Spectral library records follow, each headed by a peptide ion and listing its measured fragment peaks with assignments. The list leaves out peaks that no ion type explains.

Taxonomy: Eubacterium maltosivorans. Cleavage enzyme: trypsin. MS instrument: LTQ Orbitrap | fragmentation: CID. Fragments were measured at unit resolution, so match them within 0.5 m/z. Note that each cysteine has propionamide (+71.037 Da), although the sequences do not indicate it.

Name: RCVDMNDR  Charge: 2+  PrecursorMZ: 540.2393
158.14 54 (y1-NH3)
175.06 499 (y1)
290.10 40 (y2)
314.19 152 (b2-NH3)
402.22 110 (a3)
430.29 117 (b3)
518.27 205 (y4-NH3)
519.25 86 (y4-NH3 M+1)
528.23 364 (b4-NH3)
529.35 48 (b4-NH3 M+1)
535.35 999 (y4)
536.41 62 (y4 M+1)
545.33 375 (b4)
546.31 107 (b4 M+1)
650.27 81 (y5)
676.28 118 (b5)
677.24 52 (b5 M+1)
790.42 116 (b6)
791.39 68 (b6 M+1)
888.42 133 (b7-NH3)
889.52 76 (b7-NH3 M+1)
905.30 978 (b7)
923.43 270 (y7)
924.24 41 (y7 M+1)
Posterior probability: 99%

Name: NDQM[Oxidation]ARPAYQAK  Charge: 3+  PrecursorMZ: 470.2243
230.23 148 (b2)
452.90 813 (y8²⁺)
509.46 68 (y4)
526.43 228 (y9²⁺)
576.41 59 (b5)
590.25 999 (y10²⁺)
647.88 193 (y11²⁺)
677.34 285 (y6)
Posterior probability: 99%